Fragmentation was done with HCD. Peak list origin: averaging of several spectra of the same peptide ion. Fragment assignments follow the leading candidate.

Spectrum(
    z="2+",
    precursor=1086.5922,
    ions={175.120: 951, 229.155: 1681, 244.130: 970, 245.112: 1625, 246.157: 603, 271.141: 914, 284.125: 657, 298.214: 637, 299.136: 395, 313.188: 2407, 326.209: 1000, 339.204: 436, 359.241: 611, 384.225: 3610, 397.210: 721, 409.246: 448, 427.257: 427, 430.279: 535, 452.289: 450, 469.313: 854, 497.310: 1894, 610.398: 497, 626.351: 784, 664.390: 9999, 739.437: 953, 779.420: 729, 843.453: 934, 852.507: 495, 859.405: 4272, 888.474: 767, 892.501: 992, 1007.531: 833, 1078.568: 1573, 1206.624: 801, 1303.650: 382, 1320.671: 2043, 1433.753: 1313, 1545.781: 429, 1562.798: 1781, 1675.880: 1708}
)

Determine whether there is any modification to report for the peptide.
No reportable modification.

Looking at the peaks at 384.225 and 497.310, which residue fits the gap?
Observed difference: 113.085. Matching residue: leucine or isoleucine (L/I). Residue mass: 113.084.

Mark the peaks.
175.120 -> y(1) +R, 246.157 -> y(2) +A, 359.241 -> y(3) +L, 430.279 -> y(4) +A, 664.390 -> y(6) +PH, 779.420 -> y(7) +D, 892.501 -> y(8) +L, 1007.531 -> y(9) +D, 1078.568 -> y(10) +A, 1206.624 -> y(11) +Q, 1320.671 -> y(12) +N, 1433.753 -> y(13) +L, 1562.798 -> y(14) +E, 1675.880 -> y(15) +I, 313.188 -> b(3) +IAQ, 384.225 -> b(4) +A, 497.310 -> b(5) +I, 610.398 -> b(6) +I, 739.437 -> b(7) +E, 1303.650 -> y(12)-NH3, 1545.781 -> y(14)-NH3, 469.313 -> a(5), 271.141 -> internal AQA, 298.214 -> internal AII, 427.257 -> internal AIIE

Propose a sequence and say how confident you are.
1. IAQAIIELNQADLDPHALAR [0.99]

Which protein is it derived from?
Fructose-1-phosphate phosphatase YqaB (yqaB, P77475), residues 54 to 73.